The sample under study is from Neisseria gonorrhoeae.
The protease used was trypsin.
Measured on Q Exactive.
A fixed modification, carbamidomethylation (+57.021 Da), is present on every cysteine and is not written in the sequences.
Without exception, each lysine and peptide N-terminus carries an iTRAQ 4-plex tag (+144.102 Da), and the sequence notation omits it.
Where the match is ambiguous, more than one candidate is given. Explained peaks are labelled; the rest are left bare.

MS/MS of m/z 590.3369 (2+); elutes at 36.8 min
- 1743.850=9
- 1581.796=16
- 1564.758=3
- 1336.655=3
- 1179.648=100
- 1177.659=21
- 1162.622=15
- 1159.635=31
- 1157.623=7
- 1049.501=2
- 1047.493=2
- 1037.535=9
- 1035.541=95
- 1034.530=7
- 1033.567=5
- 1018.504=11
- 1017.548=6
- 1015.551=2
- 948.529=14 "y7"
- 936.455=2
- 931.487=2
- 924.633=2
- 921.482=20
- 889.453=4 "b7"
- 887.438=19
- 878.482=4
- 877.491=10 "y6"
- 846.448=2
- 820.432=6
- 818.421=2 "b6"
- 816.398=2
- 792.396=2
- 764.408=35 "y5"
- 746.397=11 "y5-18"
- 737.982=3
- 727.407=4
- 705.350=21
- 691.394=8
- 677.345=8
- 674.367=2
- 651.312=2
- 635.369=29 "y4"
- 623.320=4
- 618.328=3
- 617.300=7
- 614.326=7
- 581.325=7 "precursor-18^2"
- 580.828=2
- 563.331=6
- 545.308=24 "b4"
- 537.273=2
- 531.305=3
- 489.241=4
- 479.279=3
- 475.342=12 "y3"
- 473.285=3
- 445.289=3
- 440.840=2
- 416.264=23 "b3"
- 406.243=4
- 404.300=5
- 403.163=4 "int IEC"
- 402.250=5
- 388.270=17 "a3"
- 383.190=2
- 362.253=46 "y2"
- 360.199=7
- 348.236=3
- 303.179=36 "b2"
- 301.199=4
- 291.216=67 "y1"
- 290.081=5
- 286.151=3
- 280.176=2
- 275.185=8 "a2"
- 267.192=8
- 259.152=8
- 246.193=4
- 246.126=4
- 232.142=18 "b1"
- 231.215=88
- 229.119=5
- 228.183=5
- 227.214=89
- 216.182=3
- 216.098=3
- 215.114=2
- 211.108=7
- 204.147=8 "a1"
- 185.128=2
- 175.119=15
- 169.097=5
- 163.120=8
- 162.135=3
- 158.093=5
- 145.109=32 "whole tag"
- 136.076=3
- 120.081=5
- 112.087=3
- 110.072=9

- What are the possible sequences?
  SAIECIAK, probability 99%